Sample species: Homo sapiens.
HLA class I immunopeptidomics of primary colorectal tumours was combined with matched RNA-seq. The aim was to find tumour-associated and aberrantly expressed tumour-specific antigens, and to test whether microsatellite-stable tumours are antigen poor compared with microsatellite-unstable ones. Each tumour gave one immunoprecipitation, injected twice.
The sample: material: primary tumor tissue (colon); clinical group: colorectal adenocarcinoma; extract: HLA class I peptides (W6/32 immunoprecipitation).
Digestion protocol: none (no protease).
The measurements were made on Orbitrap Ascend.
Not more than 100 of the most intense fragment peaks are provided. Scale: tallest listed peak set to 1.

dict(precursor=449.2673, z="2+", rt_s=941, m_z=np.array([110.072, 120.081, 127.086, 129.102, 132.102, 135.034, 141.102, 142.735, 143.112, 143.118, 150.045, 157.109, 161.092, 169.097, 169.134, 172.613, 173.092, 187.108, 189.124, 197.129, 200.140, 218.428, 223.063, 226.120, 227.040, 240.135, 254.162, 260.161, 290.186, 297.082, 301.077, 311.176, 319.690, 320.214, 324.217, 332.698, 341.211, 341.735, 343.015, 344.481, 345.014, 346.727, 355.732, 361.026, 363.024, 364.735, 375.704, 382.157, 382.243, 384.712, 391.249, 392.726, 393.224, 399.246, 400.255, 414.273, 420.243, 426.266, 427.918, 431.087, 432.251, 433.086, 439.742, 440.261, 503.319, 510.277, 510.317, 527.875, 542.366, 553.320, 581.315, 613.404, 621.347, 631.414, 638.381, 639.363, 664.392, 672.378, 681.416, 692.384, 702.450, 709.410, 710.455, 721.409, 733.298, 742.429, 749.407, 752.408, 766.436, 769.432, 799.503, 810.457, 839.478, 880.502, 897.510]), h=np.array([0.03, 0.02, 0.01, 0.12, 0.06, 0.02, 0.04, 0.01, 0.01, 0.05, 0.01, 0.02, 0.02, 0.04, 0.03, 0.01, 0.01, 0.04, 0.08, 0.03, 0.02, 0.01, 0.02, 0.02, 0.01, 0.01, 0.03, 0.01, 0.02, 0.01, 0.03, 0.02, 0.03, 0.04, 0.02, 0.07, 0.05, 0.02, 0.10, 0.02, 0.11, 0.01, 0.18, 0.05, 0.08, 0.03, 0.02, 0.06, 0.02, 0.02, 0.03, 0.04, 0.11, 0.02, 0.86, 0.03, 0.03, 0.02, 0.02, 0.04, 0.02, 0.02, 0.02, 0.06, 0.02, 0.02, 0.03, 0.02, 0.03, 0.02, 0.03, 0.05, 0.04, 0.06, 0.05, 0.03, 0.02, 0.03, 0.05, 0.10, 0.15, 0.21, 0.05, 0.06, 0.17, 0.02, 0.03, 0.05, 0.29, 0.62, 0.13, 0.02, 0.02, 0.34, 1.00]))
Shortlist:
- KPRAGQAGL (99%)
Modifications: none
Chemical formula: C38H68N14O11
Error: +0.9 ppm
Share of listed intensity explained: 26%
Cleavages seen: 6 of 8
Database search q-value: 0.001
Protein's organism: Homo sapiens
Identified fragments:
y1 +L 132.102
y2 +G 189.124
y3 +A 260.161
y7 672.378
y8 +P 769.432
b5 510.317
b6++ +Q 319.690
b7 +A 709.410
b8 +G 766.436
y8-NH3 752.408
b6-NH3 621.347
b6-NH3++ 311.176
b7-NH3 692.384
b8-NH3 749.407
a7 681.416
prec-H2O++ 440.261
int(PRAGQ) 510.277
int(PRAGQA) 581.315
Further peaks fit a co-eluting peptide: VPAKKITAA (2+), giving y2 161.092, b2 197.129, y5 503.319, y6 631.414, y7 702.450, y8 799.503